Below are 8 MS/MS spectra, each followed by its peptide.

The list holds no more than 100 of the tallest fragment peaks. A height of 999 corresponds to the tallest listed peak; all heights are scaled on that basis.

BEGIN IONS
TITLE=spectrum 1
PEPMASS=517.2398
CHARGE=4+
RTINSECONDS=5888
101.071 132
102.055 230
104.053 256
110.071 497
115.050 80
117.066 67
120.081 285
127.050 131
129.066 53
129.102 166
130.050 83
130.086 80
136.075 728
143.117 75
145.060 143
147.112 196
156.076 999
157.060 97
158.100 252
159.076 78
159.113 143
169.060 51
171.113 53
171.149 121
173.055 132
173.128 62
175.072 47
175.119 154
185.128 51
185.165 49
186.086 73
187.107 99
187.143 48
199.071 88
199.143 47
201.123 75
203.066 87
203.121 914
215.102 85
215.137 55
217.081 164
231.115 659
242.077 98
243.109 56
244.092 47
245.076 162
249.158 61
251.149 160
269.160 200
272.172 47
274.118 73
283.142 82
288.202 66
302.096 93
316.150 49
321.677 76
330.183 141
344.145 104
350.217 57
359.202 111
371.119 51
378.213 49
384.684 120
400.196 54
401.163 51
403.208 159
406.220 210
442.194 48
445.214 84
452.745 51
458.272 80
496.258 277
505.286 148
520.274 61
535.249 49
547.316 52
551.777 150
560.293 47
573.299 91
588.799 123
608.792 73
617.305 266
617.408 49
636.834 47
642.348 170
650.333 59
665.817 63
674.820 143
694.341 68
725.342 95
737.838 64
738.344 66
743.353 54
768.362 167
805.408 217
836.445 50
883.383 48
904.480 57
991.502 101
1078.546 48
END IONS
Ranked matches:
#1 MVVN[Deamidated]EGSDGGQSVYHVHLH (high)
Peak identities:
  101.071 imm Q
  102.055 imm E
  104.053 imm M
  110.071 imm H
  115.050 int. GG
  117.066 int. GS-CO
  127.050 int. GS-H2O
  136.075 imm Y
  145.060 int. GS
  156.076 y1
  159.113 int. SV-CO
  171.149 int. VV-CO
  173.055 int. DG
  175.072 int. SD-CO
  186.086 int. GQ
  187.107 int. SV
  199.143 int. VV
  203.066 int. SD
  203.121 a2
  215.102 int. VN[Deamidated]
  217.081 int. N[Deamidated]E-CO
  231.115 b2
  243.109 int. GGQ
  245.076 int. N[Deamidated]E
  251.149 y2-H2O
  269.160 y2
  302.096 int. N[Deamidated]EG
  321.677 y5++
  330.183 b3
  344.145 int. VN[Deamidated]E
  350.217 int. VHL
  400.196 int. VYH
  401.163 int. VN[Deamidated]EG
  403.208 y6++
  406.220 y3
  445.214 b4
  452.745 y7++
  496.258 y8++
  505.286 y4
  551.777 y9-NH3++
  560.293 y9++
  588.799 y10++
  608.792 y11-NH3++
  617.305 y11++
  642.348 y5
  665.817 y12-H2O++
  674.820 y12++
  737.838 y14-H2O++
  738.344 y14-NH3++
  805.408 y6
  904.480 y7
  991.502 y8

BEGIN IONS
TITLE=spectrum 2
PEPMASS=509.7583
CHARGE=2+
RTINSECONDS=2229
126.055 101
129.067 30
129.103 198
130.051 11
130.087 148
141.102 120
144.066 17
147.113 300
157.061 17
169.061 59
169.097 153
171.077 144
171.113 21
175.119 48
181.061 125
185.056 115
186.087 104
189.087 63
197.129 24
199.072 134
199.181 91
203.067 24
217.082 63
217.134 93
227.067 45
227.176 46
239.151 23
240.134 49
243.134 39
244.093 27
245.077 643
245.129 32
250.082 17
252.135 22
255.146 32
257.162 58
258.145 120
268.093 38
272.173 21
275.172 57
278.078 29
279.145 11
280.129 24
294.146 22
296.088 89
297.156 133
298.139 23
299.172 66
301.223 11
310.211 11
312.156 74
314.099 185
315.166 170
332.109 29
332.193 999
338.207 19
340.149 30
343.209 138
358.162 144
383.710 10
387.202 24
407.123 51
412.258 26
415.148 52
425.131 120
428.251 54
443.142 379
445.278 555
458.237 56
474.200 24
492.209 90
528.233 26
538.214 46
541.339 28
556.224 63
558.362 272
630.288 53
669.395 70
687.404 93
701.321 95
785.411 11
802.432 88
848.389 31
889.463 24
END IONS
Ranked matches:
#1 ESDELIGQK (high)
Peak identities:
  129.103 y1-H2O
  130.087 y1-NH3
  147.113 y1
  171.113 int. IG
  185.056 int. SD-H2O
  186.087 int. GQ
  189.087 a2
  199.072 b2-H2O
  199.181 int. LI-CO
  203.067 int. SD
  217.082 b2
  227.067 int. DE-H2O
  227.176 int. LI
  243.134 int. EL
  245.077 int. DE
  257.162 y2-H2O
  258.145 y2-NH3
  275.172 y2
  299.172 int. IGQ
  314.099 b3-H2O
  315.166 y3-NH3
  332.109 b3
  332.193 y3
  340.149 int. DEL-H2O
  358.162 int. DEL
  412.258 int. LIGQ
  428.251 y4-NH3
  443.142 b4-H2O
  445.278 y4
  541.339 y5-NH3
  556.224 b5-H2O
  558.362 y5
  669.395 y6-H2O
  687.404 y6
  785.411 y7-NH3
  802.432 y7
  889.463 y8

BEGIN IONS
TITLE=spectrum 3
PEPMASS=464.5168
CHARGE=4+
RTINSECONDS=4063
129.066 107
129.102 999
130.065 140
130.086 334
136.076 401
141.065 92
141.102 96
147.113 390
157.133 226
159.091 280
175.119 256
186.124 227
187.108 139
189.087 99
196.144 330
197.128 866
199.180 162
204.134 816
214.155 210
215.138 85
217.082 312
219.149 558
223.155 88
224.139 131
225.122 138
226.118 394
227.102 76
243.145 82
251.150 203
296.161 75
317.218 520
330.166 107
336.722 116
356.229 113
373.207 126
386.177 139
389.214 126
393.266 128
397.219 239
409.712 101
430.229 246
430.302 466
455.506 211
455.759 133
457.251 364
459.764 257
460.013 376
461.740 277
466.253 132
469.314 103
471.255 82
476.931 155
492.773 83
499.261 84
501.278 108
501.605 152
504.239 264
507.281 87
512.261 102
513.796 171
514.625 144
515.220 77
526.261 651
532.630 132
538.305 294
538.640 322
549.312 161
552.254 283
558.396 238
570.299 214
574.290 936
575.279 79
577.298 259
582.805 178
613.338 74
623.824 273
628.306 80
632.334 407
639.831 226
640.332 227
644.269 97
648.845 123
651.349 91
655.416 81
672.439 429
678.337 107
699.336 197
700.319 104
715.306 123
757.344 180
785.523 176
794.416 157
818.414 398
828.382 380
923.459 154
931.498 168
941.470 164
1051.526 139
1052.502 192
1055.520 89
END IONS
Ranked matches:
#1 QLAIRNDEELNKLLGK with an M+1 precursor (fairly high)
Peak identities:
  129.102 y1-H2O
  130.086 y1-NH3
  147.113 y1
  186.124 y2-H2O
  187.108 y2-NH3
  204.134 y2
  214.155 a2
  224.139 b2-H2O
  225.122 b2-NH3
  296.161 b3-NH3
  317.218 y3
  336.722 y6++
  356.229 int. LNK
  386.177 int. RND
  393.266 y7++
  397.219 b7-H2O++
  430.302 y4
  459.764 p-H2O++++
  460.013 p-NH3++++
  461.740 b8-H2O++
  469.314 int. LNKL
  476.931 y12+++
  499.261 int. IRND
  513.796 y9-NH3++
  514.625 y13+++
  515.220 int. RNDE
  526.261 b9-H2O++
  538.305 y14+++
  538.640 y14+++ isotope
  558.396 y5
  582.805 b10-H2O++
  639.831 b11-H2O++
  640.332 b11-H2O++ isotope
  655.416 y6-NH3
  672.439 y6
  785.523 y7
  794.416 b7-NH3
  923.459 b8-NH3
  1052.502 b9-NH3

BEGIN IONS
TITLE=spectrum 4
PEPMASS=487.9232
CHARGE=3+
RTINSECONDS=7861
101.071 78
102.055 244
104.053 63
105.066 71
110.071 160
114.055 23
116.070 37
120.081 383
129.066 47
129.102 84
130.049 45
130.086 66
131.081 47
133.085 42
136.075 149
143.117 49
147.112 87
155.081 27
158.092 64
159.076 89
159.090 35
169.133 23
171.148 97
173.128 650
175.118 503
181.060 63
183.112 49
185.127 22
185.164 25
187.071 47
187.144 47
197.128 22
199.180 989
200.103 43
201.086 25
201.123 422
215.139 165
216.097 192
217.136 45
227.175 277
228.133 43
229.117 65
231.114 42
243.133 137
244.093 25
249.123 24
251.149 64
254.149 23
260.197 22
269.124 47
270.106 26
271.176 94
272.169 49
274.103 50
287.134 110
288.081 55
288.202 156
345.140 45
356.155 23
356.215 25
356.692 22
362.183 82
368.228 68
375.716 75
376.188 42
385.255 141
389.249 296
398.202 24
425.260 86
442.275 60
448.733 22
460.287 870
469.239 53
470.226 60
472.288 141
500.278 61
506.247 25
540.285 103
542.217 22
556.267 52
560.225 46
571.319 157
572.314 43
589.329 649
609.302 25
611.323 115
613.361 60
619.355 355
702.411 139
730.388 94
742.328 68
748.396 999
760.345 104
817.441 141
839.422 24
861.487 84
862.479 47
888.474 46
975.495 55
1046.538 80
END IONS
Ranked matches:
#1 SLSQASADLEATLR (high)
Peak identities:
  101.071 imm Q
  102.055 imm E
  158.092 y1-NH3
  173.128 a2
  175.118 y1
  183.112 b2-H2O
  201.123 b2
  269.124 int. SQA-H2O
  271.176 y2-NH3
  274.103 int. SAD
  287.134 int. SQA
  288.202 y2
  345.140 int. ASAD
  389.249 y3
  398.202 b4-H2O
  442.275 y4-H2O
  460.287 y4
  469.239 b5-H2O
  470.226 b5-NH3
  556.267 b6-H2O
  571.319 y5-H2O
  589.329 y5
  702.411 y6
  742.328 b8-H2O
  760.345 b8
  817.441 y7
  888.474 y8
  1046.538 y10

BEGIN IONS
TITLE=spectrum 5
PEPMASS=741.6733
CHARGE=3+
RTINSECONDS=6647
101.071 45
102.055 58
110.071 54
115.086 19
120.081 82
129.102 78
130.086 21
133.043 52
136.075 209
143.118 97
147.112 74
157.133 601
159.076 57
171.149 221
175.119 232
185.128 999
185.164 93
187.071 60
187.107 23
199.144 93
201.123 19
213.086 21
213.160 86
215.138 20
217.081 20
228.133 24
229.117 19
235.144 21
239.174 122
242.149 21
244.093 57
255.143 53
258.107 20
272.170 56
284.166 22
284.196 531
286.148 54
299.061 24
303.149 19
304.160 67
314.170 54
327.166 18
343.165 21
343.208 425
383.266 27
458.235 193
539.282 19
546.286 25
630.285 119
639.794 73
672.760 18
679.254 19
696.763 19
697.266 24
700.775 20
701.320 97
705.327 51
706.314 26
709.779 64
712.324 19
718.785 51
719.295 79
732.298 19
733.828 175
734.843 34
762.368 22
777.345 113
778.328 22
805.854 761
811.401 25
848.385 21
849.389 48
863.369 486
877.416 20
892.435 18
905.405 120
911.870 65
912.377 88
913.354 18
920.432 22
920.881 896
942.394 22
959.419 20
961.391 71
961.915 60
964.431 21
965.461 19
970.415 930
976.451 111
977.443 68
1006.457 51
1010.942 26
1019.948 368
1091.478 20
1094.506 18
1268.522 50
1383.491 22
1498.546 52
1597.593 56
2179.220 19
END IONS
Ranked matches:
#1 ALVIDN[Deamidated]GSGMC[Carbamidomethyl]KAGFAGDDAPR (high)
Peak identities:
  120.081 imm F
  133.043 imm C(cam)
  157.133 a2
  159.076 int. DA-CO
  175.119 y1
  185.128 b2
  185.164 int. LV-CO
  187.071 int. DA
  201.123 int. ID-CO
  213.160 int. LV
  229.117 int. ID
  244.093 int. AGD
  255.143 y2-NH3
  272.170 y2
  284.196 b3
  343.208 y3
  458.235 y4
  630.285 y6
  701.320 y7
  848.385 y8
  905.405 y9
  959.419 y10-NH3
  970.415 y19++
  976.451 y10
  1010.942 y20-H2O++
  1019.948 y20++

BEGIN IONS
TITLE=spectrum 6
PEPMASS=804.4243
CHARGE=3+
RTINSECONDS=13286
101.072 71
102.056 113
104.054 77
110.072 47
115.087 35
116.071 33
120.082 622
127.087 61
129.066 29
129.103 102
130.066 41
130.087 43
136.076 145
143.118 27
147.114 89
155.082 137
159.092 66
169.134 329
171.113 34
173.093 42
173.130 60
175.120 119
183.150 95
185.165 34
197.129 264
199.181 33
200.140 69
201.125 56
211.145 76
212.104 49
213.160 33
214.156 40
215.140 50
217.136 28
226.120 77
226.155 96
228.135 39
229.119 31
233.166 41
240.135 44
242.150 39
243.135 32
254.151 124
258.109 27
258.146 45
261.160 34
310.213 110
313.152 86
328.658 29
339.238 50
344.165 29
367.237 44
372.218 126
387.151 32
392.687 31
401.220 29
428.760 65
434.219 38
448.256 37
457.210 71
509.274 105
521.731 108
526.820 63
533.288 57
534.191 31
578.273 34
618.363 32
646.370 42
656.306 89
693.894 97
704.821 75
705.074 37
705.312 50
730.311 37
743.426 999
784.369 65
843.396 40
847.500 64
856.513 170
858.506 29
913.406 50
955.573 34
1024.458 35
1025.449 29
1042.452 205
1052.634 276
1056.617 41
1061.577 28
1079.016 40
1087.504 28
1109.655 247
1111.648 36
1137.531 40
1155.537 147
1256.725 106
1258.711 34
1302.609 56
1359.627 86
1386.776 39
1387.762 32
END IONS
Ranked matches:
#1 PQSPVM[Oxidation]QEEIFGPVLPIVC[Carbamidomethyl]VR (high)
Peak identities:
  101.072 imm Q
  102.056 imm E
  104.054 imm M
  120.082 imm F
  127.087 int. GP-CO
  155.082 int. GP
  169.134 int. PV-CO
  175.120 y1
  183.150 int. LP-CO
  185.165 int. VL-CO
  197.129 int. PV
  211.145 int. LP
  213.160 int. VL
  215.140 int. EI-CO
  226.120 b2
  233.166 int. IF-CO
  243.135 int. EI
  254.151 int. GPV
  258.109 int. QE
  261.160 int. IF
  310.213 int. PVL
  313.152 b3
  344.165 int. PVM[Oxidation]
  367.237 int. GPVL
  372.218 y6++
  387.151 int. QEE
  401.220 int. FGPV
  428.760 y7++
  434.219 y3
  509.274 b5
  526.820 y9++
  533.288 y4
  534.191 int. M[Oxidation]QEE
  646.370 y5
  656.306 b6
  730.311 int. PVM[Oxidation]QEE
  743.426 y6
  784.369 b7
  856.513 y7
  913.406 b8
  955.573 y8
  1042.452 b9
  1052.634 y9
  1109.655 y10
  1137.531 b10-H2O
  1155.537 b10
  1256.725 y11
  1302.609 b11
  1359.627 b12

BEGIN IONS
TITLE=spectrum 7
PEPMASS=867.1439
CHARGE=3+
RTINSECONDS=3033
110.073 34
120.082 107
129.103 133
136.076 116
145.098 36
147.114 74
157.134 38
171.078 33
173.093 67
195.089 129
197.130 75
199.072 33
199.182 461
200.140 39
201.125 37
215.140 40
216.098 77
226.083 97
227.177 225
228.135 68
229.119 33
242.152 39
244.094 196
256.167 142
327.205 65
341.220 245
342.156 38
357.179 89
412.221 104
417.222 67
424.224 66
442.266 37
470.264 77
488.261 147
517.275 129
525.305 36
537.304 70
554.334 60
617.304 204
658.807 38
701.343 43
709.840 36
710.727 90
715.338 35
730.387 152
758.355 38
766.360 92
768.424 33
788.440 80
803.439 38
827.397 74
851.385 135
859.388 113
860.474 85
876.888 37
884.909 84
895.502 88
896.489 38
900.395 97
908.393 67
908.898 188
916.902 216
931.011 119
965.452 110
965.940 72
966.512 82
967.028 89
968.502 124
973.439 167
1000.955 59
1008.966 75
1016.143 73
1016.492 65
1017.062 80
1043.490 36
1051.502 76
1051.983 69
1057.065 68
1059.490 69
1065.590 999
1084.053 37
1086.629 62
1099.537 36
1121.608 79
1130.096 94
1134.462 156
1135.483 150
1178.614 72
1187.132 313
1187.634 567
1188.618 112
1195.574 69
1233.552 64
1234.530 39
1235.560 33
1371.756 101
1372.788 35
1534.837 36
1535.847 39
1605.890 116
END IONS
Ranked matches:
#1 IINEPTAAAIAYGLDKREGEKNIL (high)
Peak identities:
  136.076 imm Y
  199.182 a2
  227.177 b2
  256.167 int. AAI
  327.205 int. AAAI
  341.220 b3
  357.179 int. INE
  412.221 int. PTAAA
  442.266 a4
  470.264 b4
  525.305 int. PTAAAI
  803.439 y14++
  895.502 y16++
  931.011 y17++
  1017.062 y19++
  1057.065 b20++
  1065.590 b11
  1086.629 y9
  1121.608 y21-NH3++
  1130.096 y21++
  1178.614 y22-NH3++
  1187.132 y22++
  1187.634 y22++ isotope
  1371.756 y12
  1534.837 y13
  1535.847 y13 isotope
  1605.890 y14

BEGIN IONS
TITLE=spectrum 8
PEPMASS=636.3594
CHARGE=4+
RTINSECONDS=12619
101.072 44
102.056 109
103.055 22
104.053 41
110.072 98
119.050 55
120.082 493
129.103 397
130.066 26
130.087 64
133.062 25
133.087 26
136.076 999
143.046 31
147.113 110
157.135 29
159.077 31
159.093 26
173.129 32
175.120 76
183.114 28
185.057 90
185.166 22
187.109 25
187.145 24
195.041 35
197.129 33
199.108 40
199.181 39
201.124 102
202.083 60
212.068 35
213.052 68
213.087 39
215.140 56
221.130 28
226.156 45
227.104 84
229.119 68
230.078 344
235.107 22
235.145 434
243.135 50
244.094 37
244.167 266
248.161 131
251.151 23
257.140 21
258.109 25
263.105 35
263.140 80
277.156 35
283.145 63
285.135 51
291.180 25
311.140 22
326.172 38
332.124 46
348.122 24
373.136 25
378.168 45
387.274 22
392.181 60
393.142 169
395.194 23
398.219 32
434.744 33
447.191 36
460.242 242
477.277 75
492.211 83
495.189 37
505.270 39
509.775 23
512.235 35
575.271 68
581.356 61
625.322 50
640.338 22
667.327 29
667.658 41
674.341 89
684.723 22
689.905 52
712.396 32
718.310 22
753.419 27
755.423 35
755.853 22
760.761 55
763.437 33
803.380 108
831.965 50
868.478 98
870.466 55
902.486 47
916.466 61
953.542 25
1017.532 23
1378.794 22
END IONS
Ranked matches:
#1 YVDLYLIHFPVSVKPGEEVIPK (fairly high)
Peak identities:
  102.056 imm E
  110.072 imm H
  120.082 imm F
  129.103 y1-H2O
  130.087 y1-NH3
  136.076 imm Y
  147.113 y1
  226.156 y2-H2O
  235.145 a2
  244.167 y2
  263.140 b2
  378.168 b3
  392.181 int. DLY
  398.219 int. IHF
  434.744 y8++
  505.270 int. DLYL
  512.235 int. PGEEV
  625.322 int. PGEEVI
  684.723 y18+++
  689.905 y13++
  753.419 y7-H2O
  760.761 y20+++
  763.437 y14++
  831.965 y15++
  868.478 y8
  1017.532 b8
  1378.794 y13

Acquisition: Sample organism: Homo sapiens. The spectra were recorded with HCD fragmentation.